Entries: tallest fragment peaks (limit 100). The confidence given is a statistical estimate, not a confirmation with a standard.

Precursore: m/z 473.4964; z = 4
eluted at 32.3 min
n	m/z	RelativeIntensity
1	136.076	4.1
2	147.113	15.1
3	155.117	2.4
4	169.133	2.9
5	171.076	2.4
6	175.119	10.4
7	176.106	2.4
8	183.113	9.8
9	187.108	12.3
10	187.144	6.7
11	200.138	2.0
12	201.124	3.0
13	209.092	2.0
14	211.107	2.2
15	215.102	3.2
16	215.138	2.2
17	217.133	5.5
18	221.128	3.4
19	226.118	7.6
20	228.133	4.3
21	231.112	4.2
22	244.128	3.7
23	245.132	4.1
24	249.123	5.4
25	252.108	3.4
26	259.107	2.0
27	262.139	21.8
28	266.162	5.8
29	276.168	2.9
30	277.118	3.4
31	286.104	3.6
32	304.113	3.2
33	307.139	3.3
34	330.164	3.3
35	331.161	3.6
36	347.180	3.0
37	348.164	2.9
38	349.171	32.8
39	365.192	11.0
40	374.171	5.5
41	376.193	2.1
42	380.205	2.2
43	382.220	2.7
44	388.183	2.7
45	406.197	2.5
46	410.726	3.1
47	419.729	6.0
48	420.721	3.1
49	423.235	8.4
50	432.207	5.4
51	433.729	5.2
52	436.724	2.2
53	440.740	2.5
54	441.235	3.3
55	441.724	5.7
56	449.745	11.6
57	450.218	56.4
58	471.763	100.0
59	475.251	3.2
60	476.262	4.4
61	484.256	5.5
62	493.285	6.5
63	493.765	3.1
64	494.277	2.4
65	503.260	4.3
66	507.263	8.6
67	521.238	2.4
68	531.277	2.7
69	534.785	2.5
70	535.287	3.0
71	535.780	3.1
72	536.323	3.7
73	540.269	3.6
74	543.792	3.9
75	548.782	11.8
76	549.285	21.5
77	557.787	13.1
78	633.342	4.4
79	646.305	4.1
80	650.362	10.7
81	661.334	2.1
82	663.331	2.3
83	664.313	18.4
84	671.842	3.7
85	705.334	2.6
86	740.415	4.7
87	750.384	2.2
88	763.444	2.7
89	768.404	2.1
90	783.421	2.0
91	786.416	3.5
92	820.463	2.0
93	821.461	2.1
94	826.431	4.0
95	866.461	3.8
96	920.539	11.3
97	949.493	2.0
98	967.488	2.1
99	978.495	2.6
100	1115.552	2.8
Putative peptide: LNHKPFEFTLDVTSDK (99%)
Chemical formula: C86H131N21O27
Theoretical neutral mass: 1889.9523 Da
Mass error: +2.2 ppm
Bonds covered: 12 of 15
Protein match: Larval serum protein 2 (Lsp2, Q24388)
Species: Drosophila melanogaster
Measured neutral mass: 1889.956 Da
Order not fixed by the main ion series: L1-N2, P5-E7
Fragment matches: y1 (147.113); internal-VT-H2O (183.113); internal-DV-CO (187.108); internal-TL-CO (187.144); a2 (200.138); internal-VT (201.124); b2-NH3 (211.107); internal-DV (215.102); internal-TL (215.138); internal-FT-CO (221.128); b2 (228.133); internal-FT-H2O (231.112); y2-H2O (244.128); internal-FT (249.123); internal-NH (252.108); internal-FE-H2O (259.107); y2 (262.139); internal-HK (266.162); internal-FE (277.118); internal-TSD-H2O (286.104); internal-TSD (304.113); internal-TLD (330.164); y3-H2O (331.161); b3-H2O (347.180); b3-NH3 (348.164); y3 (349.171); b3 (365.192); internal-PFE (374.171); internal-NHK (380.205); y4-H2O (432.207); b7(2+) (433.729); y4 (450.218); b4-NH3 (476.262); b4 (493.285); b8(2+) (507.263); internal-PFEF (521.238); y5-H2O (531.277); b9-H2O(2+) (548.782); y5 (549.285); b9(2+) (557.787); y6-H2O (646.305); b11-NH3(2+) (663.331); y6 (664.313); b11(2+) (671.842)

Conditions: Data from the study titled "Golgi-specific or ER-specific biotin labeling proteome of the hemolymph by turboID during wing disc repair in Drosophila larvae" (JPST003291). The sample derives from Drosophila melanogaster. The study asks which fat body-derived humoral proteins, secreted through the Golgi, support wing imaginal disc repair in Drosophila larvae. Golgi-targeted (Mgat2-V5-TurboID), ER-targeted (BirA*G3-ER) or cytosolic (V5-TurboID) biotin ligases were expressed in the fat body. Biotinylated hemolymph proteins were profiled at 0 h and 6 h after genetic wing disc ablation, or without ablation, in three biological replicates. Recorded for this sample: material: larval hemolymph; genotype: fat body Mgat2-V5-TurboID (Golgi-targeted); treatment: wing disc ablation. The proteins had been digested by trypsin. Instrument used: Q Exactive. Fragmentation used: HCD.